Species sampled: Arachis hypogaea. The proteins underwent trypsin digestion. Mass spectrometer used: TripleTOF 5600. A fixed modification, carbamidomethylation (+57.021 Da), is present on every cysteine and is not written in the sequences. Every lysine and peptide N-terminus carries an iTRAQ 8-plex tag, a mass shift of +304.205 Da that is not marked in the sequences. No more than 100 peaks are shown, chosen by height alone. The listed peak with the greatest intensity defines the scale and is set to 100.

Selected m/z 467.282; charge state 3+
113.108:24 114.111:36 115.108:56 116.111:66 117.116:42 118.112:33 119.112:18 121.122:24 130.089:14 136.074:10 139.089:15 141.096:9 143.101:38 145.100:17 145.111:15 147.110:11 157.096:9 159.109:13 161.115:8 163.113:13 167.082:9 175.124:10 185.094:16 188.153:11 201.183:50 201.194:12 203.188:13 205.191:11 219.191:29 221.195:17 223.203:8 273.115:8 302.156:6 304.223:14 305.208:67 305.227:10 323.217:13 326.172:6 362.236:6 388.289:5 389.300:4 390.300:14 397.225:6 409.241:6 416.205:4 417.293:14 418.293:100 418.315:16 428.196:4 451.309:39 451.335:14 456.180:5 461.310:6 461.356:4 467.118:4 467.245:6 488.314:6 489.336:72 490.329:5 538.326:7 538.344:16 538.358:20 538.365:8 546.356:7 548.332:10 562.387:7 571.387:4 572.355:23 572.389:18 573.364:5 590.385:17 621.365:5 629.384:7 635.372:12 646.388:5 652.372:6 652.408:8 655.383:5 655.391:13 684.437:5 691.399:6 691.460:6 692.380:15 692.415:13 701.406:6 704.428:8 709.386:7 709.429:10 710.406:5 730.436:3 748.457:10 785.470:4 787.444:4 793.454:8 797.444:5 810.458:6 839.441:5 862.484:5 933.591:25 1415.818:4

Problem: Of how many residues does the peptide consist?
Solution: Number of residues: 8.

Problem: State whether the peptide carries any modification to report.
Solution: No reportable modification.

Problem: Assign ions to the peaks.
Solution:
reporter ion 113.11
reporter ion 114.11
reporter ion 115.11
reporter ion 116.11
reporter ion 117.12
reporter ion 118.11
reporter ion 119.11
reporter ion 121.12
int TGN 273.12
tag ion 305.21
a1 390.30
y5-NH3++ 397.23
b1 418.29
y1 451.31
a2 461.36
b2 489.34
y2 538.34
a3 562.39
b3-H2O 572.36
b3-H2O isotope 573.36
b3 590.39
y3-NH3 635.37
y3 652.41
y4-H2O 691.40
y4-NH3 692.38
y4 709.43
b5-H2O 730.44
b5 748.46
y5-NH3 793.45
y5 810.46
b6 862.48

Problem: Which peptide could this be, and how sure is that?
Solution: LATTGNSK 99%

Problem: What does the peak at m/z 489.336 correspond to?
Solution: Peak at m/z 489.336, assigned b2: the first 2 residues (LA), charge 1+.